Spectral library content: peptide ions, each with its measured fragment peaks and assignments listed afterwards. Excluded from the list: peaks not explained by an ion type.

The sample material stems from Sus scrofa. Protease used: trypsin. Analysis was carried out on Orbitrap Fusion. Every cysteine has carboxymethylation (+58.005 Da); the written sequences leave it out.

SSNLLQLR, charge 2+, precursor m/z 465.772
147.077 <21> (a2)
157.061 <2> (b2-18)
175.072 <14> (b2)
175.120 <14> (y1)
200.140 <15> (internal NL-28)
202.084 <5> (internal SN)
214.156 <2> (internal LQ-28)
228.136 <5> (internal NL)
242.152 <3> (internal LQ)
261.121 <3> (a3)
271.106 <4> (b3-18)
271.178 <3> (y2-17)
288.205 <15> (y2)
289.116 <11> (b3)
315.169 <2> (internal SNL)
341.221 <5> (internal NLL)
374.206 <6> (a4)
384.191 <2> (b4-18)
398.252 <3> (y3-18)
399.240 <5> (y3-17)
402.202 <8> (b4)
416.265 <49> (y3)
456.769 <2> (prec-18^2)
457.267 <3> (prec-17^2)
512.323 <3> (y4-17)
529.350 <100> (y4)
642.435 <42> (y5)
739.450 <9> (y6-17)
756.478 <42> (y6)
826.482 <5> (y7-17)
843.519 <2> (y7)
Assignment confidence: almost certain

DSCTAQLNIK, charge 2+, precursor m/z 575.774
129.102 <16> (y1-18)
130.086 <14> (y1-17)
147.113 <22> (y1)
175.071 <56> (a2)
185.057 <7> (b2-18)
200.103 <6> (internal AQ)
203.067 <22> (b2)
228.134 <7> (internal LN)
235.074 <9> (internal CT-28)
260.197 <14> (y2)
263.069 <7> (internal CT)
346.071 <28> (b3-18)
374.242 <36> (y3)
474.747 <7> (y8^2)
487.326 <33> (y4)
518.162 <12> (b5-18)
598.359 <21> (y5-17)
615.384 <49> (y5)
669.394 <12> (y6-17)
686.422 <100> (y6)
770.450 <7> (y7-17)
787.471 <83> (y7)
948.484 <45> (y8)
Assignment confidence: almost certain